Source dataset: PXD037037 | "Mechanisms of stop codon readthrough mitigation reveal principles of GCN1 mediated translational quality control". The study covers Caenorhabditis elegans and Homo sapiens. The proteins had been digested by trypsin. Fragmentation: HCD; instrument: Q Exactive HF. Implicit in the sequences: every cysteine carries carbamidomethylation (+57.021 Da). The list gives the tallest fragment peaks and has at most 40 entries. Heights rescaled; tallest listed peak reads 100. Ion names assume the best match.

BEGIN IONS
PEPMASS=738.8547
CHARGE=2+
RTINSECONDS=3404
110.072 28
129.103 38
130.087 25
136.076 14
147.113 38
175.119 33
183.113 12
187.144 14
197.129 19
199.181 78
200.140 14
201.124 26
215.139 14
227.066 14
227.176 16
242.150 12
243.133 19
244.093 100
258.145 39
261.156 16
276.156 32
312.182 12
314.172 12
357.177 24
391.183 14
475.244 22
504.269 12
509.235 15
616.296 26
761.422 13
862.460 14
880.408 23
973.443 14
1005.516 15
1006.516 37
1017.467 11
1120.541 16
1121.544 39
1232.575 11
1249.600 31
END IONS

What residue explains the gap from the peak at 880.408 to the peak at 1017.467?
The residue mass of histidine (H) is 137.059, which matches the gap of 137.059.

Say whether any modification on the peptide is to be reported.
None.

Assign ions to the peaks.
| m/z | ion |
|---|---|
| 147.113 | y1 +K |
| 276.156 | y2 +E |
| 391.183 | y3 +D |
| 504.269 | y4 +I |
| 880.408 | y8 |
| 1017.467 | y9 +H |
| 509.235 | y9²⁺ |
| 215.139 | b2 +LT |
| 973.443 | b10 |
| 129.103 | y1-H2O |
| 130.087 | y1-NH3 |
| 258.145 | y2-H2O |
| 197.129 | b2-H2O |
| 187.144 | a2 |
| 110.072 | imm H |

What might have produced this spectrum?
#1 LTASSHGGFDIDEK | 0.99

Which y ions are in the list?
y1, y2, y3, y4, y8 and y9.

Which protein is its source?
Golgi SNAP receptor complex member 1 (gos-28, Q95ZW1, Caenorhabditis elegans), residues 29 to 42.